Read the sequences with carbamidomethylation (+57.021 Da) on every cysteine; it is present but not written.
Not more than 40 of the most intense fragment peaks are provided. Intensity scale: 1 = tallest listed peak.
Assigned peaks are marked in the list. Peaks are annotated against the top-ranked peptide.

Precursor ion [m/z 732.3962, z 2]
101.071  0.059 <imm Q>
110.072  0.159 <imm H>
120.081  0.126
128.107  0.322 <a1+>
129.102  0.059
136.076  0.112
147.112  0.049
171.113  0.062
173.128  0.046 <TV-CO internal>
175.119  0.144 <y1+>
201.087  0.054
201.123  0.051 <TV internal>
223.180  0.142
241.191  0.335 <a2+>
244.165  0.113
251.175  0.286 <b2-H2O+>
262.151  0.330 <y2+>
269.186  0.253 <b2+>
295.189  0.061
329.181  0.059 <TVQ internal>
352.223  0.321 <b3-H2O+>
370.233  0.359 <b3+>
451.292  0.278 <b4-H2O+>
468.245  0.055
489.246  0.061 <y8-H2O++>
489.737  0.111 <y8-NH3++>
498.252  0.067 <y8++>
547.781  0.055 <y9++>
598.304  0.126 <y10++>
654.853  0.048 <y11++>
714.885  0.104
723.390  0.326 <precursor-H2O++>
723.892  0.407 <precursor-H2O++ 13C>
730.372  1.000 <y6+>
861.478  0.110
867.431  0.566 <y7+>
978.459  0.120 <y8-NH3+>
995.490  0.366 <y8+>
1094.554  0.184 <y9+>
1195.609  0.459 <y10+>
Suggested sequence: (ac)-LLTVQHPLEESR
P(correct): 99%
Close rivals: nothing close
PTMs: acetylation on the N-terminus
Calculated mass: 1462.7780 Da
Explained intensity: 87%
Bonds covered: 8 of 11

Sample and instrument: This sample is of Homo sapiens origin. Sample details: strain: A549; material: cells; treatment: TNF-alpha; extract: FLAG-TNF receptor complex pull-down, in-gel digestion; method: SILAC labelling; fraction: 3. The proteins underwent trypsin digestion. The data were collected using HCD fragmentation.